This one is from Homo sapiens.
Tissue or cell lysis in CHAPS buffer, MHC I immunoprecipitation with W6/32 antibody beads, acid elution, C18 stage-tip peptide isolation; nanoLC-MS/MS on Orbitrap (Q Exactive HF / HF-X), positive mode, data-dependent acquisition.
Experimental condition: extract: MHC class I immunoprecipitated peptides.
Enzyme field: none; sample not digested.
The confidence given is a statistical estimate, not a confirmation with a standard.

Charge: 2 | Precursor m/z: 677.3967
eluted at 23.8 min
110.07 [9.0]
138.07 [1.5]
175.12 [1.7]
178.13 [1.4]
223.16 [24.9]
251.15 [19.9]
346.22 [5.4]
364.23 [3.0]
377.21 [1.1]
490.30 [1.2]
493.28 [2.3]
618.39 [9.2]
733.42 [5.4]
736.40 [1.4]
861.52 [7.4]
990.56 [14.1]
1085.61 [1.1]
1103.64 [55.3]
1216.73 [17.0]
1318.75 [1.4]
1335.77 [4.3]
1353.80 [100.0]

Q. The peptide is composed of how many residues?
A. 11 amino acid residues.

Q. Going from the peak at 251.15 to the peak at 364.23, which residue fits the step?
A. Peak-to-peak difference 113.08; matches leucine or isoleucine (L/I), residue mass 113.08.

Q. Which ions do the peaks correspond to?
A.
175.12	y1 +R
377.21	y3 +TT
490.30	y4 +I
618.39	y5 +K
733.42	y6 +D
861.52	y7 +K
990.56	y8 +E
1103.64	y9 +I
1216.73	y10 +I
251.15	b2 +HI
364.23	b3 +I
493.28	b4 +E
736.40	b6 +KD
346.22	b3-H2O
223.16	a2
1353.80	precursor
110.07	H immonium

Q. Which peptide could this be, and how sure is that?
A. HIIEKDKITTR, almost certain

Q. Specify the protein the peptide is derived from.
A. Proteasome subunit beta type-3 (PSMB3, P49720), residues 188 to 198.

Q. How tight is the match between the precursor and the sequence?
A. Using the theoretical m/z of 677.3961, one obtains an error of +0.9 ppm.